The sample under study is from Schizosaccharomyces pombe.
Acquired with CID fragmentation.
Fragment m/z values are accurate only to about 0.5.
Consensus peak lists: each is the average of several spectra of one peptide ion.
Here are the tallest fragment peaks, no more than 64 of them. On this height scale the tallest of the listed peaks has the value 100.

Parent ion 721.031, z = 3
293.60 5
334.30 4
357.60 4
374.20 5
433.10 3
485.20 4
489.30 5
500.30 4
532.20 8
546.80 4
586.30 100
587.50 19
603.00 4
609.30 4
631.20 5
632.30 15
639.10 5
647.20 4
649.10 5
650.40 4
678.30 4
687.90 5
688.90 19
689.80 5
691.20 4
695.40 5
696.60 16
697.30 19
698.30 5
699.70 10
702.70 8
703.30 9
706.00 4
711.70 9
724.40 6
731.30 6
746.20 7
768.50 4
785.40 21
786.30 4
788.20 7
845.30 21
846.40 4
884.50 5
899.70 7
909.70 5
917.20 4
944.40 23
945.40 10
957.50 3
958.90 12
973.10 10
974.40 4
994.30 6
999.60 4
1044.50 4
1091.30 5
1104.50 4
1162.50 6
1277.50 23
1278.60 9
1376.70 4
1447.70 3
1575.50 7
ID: MLVGMVDVVFADVAQPDQAR (99%)
Monoisotopic mass: 2160.0707 Da | Bonds covered: 12 of 19 | From protein: rRNA 2'-O-methyltransferase fibrillarin (fib1, P35551) | Location: 213-232 | Taxon: Schizosaccharomyces pombe | Residues the ladder does not order: M1-M5, F10-A11, Q18-R20
Peak labels:
293.60 5 y5++
334.30 4 unassigned
357.60 4 y6++
374.20 5 y3
433.10 3 unassigned
485.20 4 unassigned
489.30 5 y4
500.30 4 y9++
532.20 8 b5
546.80 4 unassigned
586.30 100 y5
587.50 19 unassigned
603.00 4 unassigned
609.30 4 y11++
631.20 5 b6
632.30 15 unassigned
639.10 5 unassigned
647.20 4 unassigned
649.10 5 unassigned
650.40 4 unassigned
678.30 4 unassigned
687.90 5 unassigned
688.90 19 b13++
689.80 5 unassigned
691.20 4 unassigned
695.40 5 unassigned
696.60 16 unassigned
697.30 19 y6-NH3
698.30 5 y6-NH3 M+1
699.70 10 y13-NH3++ or y13-H2O++
702.70 8 unassigned
703.30 9 unassigned
706.00 4 unassigned
711.70 9 unassigned
724.40 6 b14++
731.30 6 unassigned
746.20 7 b7
768.50 4 unassigned
785.40 21 y7
786.30 4 y7 M+1
788.20 7 unassigned
845.30 21 b8
846.40 4 b8 M+1
884.50 5 y8
899.70 7 unassigned
909.70 5 unassigned
917.20 4 unassigned
944.40 23 b9
945.40 10 b9 M+1
957.50 3 unassigned
958.90 12 y18++ or b18++
973.10 10 unassigned
974.40 4 unassigned
994.30 6 unassigned
999.60 4 unassigned
1044.50 4 unassigned
1091.30 5 unassigned
1104.50 4 unassigned
1162.50 6 b11
1277.50 23 b12
1278.60 9 b12 M+1
1376.70 4 b13
1447.70 3 b14
1575.50 7 unassigned